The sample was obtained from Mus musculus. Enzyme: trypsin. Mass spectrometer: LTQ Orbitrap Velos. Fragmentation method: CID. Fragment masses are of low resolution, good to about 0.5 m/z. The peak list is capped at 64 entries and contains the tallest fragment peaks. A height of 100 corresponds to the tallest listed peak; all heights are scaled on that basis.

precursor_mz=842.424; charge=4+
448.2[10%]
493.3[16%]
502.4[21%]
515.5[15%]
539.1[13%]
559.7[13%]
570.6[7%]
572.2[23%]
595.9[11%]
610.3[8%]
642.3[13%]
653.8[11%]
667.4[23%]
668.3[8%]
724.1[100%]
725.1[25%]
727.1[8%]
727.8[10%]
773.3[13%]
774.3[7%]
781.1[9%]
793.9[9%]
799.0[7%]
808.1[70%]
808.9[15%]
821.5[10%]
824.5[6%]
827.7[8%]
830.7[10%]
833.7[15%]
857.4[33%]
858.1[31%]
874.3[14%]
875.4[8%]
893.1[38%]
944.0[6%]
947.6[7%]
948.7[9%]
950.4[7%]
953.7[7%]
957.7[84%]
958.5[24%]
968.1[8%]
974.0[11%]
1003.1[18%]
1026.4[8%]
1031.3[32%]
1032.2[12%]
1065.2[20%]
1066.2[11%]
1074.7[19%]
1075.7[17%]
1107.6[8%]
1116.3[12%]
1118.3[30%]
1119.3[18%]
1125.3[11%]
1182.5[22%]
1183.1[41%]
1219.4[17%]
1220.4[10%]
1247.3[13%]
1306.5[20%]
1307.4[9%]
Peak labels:
y4	448.2
y10^2	559.7
y11^2	610.3
y6	642.3
y12^2	653.8
b9^2	667.4
b10^2	724.1
y7	773.3
y7 13C	774.3
b12^2	808.1
y15^2	827.7
b13^2	857.4
y8	874.3
y8 13C	875.4
b14^2	893.1
b15-18^2	948.7
b15^2	957.7
b24^3	974.0
y9 or b25^3	1003.1
b16^2	1031.3
b17^2	1074.7
b7	1107.6
y10	1118.3
y10 13C	1119.3
b18^2	1125.3
b19^2	1182.5
y11	1219.4
y11 13C	1220.4
b20^2	1247.3
y12	1306.5
y12 13C	1307.4
Plausible peptides:
#1 (+229.16)-FRLNFLSPELPAVAEFSTN(+0.98)ETMGHSADR - 98%
Modified residues: a TMT 6/10/11-plex tag on the N-terminus and deamidation on N19
Theoretical neutral mass: 3365.6553 Da
Intensity explained: 61%
Backbone bonds with an ion: 15 of 27
Taxon: Mus musculus
Precursor neutral mass: 3365.667 Da
Order not fixed by the main ion series: F1-S7, P8-E9, P11-A12, G23-H24, S25-R28